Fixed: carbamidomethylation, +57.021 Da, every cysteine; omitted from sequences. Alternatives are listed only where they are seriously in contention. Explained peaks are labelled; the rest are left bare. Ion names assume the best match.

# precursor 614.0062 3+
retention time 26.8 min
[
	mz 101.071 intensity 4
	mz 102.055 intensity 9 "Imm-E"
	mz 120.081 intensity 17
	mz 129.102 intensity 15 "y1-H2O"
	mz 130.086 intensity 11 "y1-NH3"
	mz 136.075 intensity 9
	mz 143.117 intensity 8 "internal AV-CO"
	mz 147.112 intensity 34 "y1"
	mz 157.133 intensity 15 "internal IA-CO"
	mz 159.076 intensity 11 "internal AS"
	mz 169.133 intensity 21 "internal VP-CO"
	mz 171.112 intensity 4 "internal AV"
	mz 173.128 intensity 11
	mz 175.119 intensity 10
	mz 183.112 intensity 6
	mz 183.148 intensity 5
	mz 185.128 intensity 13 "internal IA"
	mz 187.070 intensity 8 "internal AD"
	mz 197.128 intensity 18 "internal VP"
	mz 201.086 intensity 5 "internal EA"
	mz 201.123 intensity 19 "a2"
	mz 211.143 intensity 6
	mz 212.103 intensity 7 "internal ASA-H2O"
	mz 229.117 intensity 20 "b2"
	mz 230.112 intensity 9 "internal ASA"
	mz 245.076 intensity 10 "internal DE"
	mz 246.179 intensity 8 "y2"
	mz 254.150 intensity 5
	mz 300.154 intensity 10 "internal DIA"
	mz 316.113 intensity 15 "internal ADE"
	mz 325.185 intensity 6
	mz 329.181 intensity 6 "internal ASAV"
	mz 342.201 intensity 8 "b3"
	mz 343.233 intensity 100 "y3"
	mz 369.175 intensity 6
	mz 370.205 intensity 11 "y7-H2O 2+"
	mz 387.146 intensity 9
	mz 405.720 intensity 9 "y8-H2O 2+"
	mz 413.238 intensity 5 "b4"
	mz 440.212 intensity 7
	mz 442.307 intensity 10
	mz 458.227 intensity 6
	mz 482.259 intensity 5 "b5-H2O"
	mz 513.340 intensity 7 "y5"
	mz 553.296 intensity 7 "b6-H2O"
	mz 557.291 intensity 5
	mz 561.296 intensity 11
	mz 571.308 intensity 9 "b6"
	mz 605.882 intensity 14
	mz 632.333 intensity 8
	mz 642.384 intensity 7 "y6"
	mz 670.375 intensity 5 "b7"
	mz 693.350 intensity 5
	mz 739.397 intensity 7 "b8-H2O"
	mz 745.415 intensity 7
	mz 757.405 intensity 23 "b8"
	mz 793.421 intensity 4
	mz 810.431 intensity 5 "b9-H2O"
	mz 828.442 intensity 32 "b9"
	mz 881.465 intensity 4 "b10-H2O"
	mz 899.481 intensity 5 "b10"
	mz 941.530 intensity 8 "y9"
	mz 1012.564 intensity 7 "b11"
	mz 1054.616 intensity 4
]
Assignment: LDIASAVSAALADEAVPVK [secure, 99%]
Matched intensity: 76%; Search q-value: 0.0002; Neutral mass: 1838.997 Da; Order not fixed by the main ion series: L1-D2, S5-A6, A12-D13, A15-V16

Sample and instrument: Proteins were subjected to digestion with trypsin. Instrument and fragmentation method: Q Exactive HF, HCD.